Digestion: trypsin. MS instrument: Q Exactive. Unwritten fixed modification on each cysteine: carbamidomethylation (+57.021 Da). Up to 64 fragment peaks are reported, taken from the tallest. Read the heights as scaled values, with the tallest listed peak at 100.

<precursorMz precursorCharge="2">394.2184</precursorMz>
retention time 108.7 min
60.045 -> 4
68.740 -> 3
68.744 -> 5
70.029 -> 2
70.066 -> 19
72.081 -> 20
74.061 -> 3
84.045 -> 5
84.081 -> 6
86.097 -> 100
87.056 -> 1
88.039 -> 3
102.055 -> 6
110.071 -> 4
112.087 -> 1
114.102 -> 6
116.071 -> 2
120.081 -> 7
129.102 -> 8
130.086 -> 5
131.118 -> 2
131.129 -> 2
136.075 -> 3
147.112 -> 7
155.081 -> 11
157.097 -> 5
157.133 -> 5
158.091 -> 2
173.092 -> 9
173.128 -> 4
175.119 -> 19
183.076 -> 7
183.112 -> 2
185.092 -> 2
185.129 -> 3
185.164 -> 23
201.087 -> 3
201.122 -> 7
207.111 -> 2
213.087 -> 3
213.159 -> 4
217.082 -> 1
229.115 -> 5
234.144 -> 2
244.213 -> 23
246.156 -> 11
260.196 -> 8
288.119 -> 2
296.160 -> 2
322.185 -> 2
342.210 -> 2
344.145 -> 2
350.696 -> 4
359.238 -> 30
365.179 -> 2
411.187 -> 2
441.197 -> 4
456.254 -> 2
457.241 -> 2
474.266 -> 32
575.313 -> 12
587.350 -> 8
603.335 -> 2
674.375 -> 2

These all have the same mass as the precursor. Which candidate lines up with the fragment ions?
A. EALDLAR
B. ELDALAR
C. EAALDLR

Answer A: EALDLAR. How many b and y ions match? 6 for A, 3 for B and 3 for C.

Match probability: 99%
Peak annotations: 84.045 immonium E-H2O | 86.097 immonium L/I | 88.039 immonium D | 102.055 a1 | 112.087 immonium R-NH3 | 157.133 int(AL-CO) | 158.091 y1-NH3 | 173.092 a2 | 175.119 y1 | 183.076 b2-H2O | 185.129 int(AL) | 201.087 b2 | 246.156 y2 | 296.160 b3-H2O | 342.210 y3-NH3 | 359.238 y3 | 411.187 b4-H2O | 456.254 y4-H2O | 457.241 y4-NH3 | 474.266 y4 | 587.350 y5